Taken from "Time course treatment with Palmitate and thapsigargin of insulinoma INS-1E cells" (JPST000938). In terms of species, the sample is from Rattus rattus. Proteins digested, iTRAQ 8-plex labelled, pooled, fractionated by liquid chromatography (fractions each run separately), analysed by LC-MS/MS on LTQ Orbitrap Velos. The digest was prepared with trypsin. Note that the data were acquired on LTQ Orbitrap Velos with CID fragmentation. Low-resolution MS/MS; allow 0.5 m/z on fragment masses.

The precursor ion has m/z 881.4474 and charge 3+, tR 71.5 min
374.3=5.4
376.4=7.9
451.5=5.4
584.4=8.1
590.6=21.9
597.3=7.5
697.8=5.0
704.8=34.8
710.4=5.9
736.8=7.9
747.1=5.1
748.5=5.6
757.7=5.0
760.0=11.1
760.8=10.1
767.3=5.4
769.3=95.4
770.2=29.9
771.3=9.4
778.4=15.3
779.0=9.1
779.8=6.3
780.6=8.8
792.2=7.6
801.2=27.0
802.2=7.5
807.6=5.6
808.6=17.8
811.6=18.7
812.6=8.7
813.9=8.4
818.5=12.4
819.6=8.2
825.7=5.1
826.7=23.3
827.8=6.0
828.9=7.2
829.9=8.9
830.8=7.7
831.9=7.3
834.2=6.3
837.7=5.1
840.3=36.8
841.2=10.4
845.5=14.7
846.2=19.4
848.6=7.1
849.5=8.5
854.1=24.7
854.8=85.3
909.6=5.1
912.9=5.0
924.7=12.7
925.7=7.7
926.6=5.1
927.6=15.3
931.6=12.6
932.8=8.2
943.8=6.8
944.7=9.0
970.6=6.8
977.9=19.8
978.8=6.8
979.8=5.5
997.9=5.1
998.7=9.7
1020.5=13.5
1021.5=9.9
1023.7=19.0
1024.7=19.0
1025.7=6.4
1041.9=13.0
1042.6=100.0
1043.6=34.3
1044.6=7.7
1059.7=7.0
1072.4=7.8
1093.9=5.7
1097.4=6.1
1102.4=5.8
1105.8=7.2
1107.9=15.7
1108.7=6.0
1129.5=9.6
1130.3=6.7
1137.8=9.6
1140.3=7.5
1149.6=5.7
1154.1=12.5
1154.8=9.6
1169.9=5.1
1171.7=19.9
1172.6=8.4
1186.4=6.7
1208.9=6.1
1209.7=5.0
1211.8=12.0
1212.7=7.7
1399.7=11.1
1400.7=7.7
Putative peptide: (itraq8)-AGELTEDEVERVITIM(ox)QNPR with a sodium ion in place of a proton (+21.982 Da) (unlocalised) 85%
Peaks accounted for:
y13²⁺	801.2
y18²⁺	1105.8
b1	376.4
b3	584.4
b6	927.6
b7	1042.6
b8	1171.7
b10	1399.7
b11²⁺	778.4
b17²⁺	1129.5
b18²⁺	1186.4
y8-H2O	970.6
b6-H2O	909.6
b7 M+1	1043.6
b8 M+1	1172.6
b10 M+1	1400.7